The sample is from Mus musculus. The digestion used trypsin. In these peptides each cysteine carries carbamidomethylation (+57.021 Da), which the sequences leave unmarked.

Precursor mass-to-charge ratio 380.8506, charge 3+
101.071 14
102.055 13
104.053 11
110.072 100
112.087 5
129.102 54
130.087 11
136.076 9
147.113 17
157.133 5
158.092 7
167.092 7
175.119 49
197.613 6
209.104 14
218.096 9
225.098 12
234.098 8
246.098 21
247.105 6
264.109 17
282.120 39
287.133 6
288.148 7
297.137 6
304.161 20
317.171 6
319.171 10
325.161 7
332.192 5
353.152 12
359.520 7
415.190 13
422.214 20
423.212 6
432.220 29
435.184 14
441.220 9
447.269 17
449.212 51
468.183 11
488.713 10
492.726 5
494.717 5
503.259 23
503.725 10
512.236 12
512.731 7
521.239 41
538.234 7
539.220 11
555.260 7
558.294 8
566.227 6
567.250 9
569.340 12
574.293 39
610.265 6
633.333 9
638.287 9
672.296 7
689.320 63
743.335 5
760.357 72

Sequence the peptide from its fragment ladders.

The precursor sits at m/z 380.8506 with charge 3+, so the neutral mass is 1139.530 Da.

Reading from the C-terminal end, the y series starts at water plus a proton (19.018):
y1 175.119: +156.101 = R
y2 304.161: +129.042 = E
y3 432.220: +128.059 = Q
y4 503.259: +71.039 = A
y5 574.293: +71.034 = A
y6 689.320: +115.027 = D
y7 760.357: +71.037 = A
Going from the last y ion to the whole peptide (MH+): 380.18 = an open gap

b series from the N-terminal end, starting value H+ (1.007):
b 567.250: +566.243 = an open gap
b 638.287: +71.037 = A

Result: [gap 380.18]ADAAQER, incomplete where a mass is shown.

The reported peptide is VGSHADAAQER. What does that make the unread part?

380.18 Da is VGSH, whose residues add up to 380.181.
Total: 1139.532 Da calculated, 1139.530 Da from the precursor.

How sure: 99%
Fragment matches:
m/z 101.071: immonium Q
m/z 102.055: immonium E
m/z 110.072: immonium H
m/z 112.087: immonium R-NH3
m/z 129.102: a_2
m/z 158.092: y_1-NH3
m/z 175.119: y_1
m/z 209.104: internal HA
m/z 225.098: internal SH
m/z 264.109: internal GSH-H2O
m/z 282.120: internal GSH
m/z 287.133: y_2-NH3
m/z 304.161: y_2
m/z 415.190: y_3-NH3
m/z 432.220: y_3
m/z 449.212: y_8^2
m/z 492.726: y_9^2
m/z 503.259: y_4
m/z 512.236: y_10-H2O^2
m/z 521.239: y_10^2
m/z 567.250: b_6
m/z 574.293: y_5
m/z 638.287: b_7
m/z 672.296: y_6-NH3
m/z 689.320: y_6
m/z 743.335: y_7-NH3
m/z 760.357: y_7